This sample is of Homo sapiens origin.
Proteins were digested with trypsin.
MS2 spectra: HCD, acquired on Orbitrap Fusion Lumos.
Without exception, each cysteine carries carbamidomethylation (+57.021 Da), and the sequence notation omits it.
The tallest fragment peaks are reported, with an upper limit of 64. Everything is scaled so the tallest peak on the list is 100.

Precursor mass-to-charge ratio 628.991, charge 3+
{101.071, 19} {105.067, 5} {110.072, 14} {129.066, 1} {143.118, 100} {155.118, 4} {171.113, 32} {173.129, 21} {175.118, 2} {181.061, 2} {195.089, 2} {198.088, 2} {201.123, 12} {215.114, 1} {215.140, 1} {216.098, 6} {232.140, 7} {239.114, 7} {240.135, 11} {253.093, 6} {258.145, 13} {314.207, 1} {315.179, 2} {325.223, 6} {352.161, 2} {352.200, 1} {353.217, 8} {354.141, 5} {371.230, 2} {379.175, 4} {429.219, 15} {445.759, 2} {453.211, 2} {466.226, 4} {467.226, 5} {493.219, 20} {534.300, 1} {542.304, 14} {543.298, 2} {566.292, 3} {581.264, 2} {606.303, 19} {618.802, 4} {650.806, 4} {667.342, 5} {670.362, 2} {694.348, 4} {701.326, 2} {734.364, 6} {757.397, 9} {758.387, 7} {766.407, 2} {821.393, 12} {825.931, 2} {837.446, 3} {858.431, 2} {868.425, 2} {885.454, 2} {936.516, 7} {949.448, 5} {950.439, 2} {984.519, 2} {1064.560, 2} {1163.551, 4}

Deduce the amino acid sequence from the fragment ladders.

The uncharged mass of the precursor at m/z 628.991 (3+) is 1883.951 Da.

y ions: C-terminus first, starting mass water plus a proton (19.018):
y1 175.118: +156.100 = R
y2 232.140: +57.022 = G
y3 379.175: +147.035 = M(+15.99)
y4 493.219: +114.044 = N
y5 606.303: +113.084 = L/I
y6 734.364: +128.061 = Q
y7 821.393: +87.029 = S
y8 949.448: +128.055 = Q
y10 1163.551: +214.103 = possibly D + V (order not shown)
What remains between the final y ion and the whole peptide (MH+)? 721.41 = a stretch of undetermined residues

Take a proton (1.007) as the start and read the b series from the N-terminus:
b2 171.113: +170.106 = possibly A + V, or G + L/I (order not shown)
b3 258.145: +87.032 = S
b4 371.230: +113.085 = L/I
b 837.446: +466.216 = a stretch of undetermined residues
b 936.516: +99.070 = V

Joining the ladders at b 371.230 and y 1163.551: 351.18 = a stretch of undetermined residues
Joining the ladders at b 837.446 and y 1163.551: 115.03 = D

So far the sequence reads [170.106]SL[351.18]DVQSQLNM(ox)GR, with masses in place of the unread parts. Read L as L or I.

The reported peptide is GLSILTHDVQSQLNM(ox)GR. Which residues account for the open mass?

GL weighs 170.106, for the gap of 170.106.
LTH weighs 351.191, for the gap of 351.18.
Its calculated mass is 1883.952 Da, and the precursor gives 1883.951.

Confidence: secure, 99%
Fragment annotation:
101.071: imm Q
110.072: imm H
143.118: a_2
171.113: b_2
173.129: internal-LS-CO
175.118: y_1
198.088: internal-QS-H2O
201.123: internal-LS
215.114: y_2-NH3
215.140: internal-LT
216.098: internal-QS
232.140: y_2
239.114: internal-TH
240.135: b_3-H2O
253.093: internal-HD
258.145: b_3
314.207: internal-LSI
315.179: y_3-CH4SO
352.161: internal-HDV
352.200: internal-LTH
353.217: b_4-H2O
354.141: internal-THD
371.230: b_4
379.175: y_3
429.219: y_4-CH4SO
453.211: internal-THDV
466.226: y_8-H2O²⁺
467.226: internal-LTHD
493.219: y_4
542.304: y_5-CH4SO
606.303: y_5
650.806: y_11²⁺
670.362: y_6-CH4SO
701.326: y_12²⁺
734.364: y_6
757.397: y_7-CH4SO
821.393: y_7
837.446: b_8
885.454: y_8-CH4SO
936.516: b_9
949.448: y_8
984.519: y_9-CH4SO
1163.551: y_10